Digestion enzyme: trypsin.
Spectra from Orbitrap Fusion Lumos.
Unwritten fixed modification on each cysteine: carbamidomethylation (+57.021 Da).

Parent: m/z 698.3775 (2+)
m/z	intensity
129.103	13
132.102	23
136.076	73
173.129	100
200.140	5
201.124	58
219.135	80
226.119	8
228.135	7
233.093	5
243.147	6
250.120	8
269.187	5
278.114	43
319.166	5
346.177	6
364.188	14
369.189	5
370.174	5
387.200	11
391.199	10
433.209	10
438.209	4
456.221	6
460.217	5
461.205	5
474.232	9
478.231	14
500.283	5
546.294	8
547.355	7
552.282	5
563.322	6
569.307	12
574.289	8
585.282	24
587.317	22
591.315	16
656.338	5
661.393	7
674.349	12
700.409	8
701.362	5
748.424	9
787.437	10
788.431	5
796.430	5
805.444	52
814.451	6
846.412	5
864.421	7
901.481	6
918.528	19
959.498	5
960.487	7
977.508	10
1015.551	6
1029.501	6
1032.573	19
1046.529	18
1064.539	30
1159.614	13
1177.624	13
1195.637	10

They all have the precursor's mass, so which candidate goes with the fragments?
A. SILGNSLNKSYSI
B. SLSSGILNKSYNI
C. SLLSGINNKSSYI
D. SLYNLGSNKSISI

Chosen: D (SLYNLGSNKSISI).

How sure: 99%
Assigned peaks: 173.13 = a2 | 219.14 = y2 | 136.08 = immonium Y | 201.12 = b2 | 805.44 = y8 | 278.11 = internal YN | 1064.54 = b10 | 132.10 = y1 | 918.53 = y9 | 1032.57 = y10 | 1046.53 = b10-H2O | 591.32 = b5 | 478.23 = b4 | 364.19 = b3 | 1159.61 = b11-H2O | 1177.62 = b11 | 387.20 = internal GSNK | 1195.64 = y11 | 787.44 = y8-H2O | 977.51 = b9 | 391.20 = internal LYN | 748.42 = y7 | 574.29 = b5-NH3 | 250.12 = internal YN-CO | 661.39 = y6 | 228.14 = internal NL | 960.49 = b9-NH3 | 243.15 = internal NK | 1015.55 = y10-NH3 | 346.18 = b3-H2O | 563.32 = a5 | 460.22 = b4-H2O | 200.14 = internal NL-CO | 461.21 = b4-NH3 | 959.50 = b9-H2O